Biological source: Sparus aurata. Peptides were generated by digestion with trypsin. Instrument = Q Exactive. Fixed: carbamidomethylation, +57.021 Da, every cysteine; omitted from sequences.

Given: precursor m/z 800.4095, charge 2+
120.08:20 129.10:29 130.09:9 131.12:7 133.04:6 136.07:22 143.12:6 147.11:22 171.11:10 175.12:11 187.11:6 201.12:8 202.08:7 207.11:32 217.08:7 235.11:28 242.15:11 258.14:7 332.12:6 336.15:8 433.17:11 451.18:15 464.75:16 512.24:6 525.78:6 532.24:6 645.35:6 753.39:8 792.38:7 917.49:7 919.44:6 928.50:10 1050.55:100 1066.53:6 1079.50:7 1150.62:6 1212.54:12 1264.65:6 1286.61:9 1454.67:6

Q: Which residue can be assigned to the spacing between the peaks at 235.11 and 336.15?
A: A gap of 101.04 fits threonine (T), residue mass 101.05.

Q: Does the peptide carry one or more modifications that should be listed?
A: Negative.

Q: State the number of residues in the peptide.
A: It has 14 residues.

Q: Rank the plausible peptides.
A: SFTDVPTVQIYSSR, strong

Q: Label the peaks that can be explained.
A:
Imm-F: 120.08
Imm-Y: 136.07
y1: 175.12
int(TV): 201.12
a2: 207.11
int(TD): 217.08
b2: 235.11
int(QI): 242.15
b3: 336.15
b4-H2O: 433.17
b4: 451.18
y4: 512.24
y9++: 525.78
b5-H2O: 532.24
y6: 753.39
y9: 1050.55
y11: 1264.65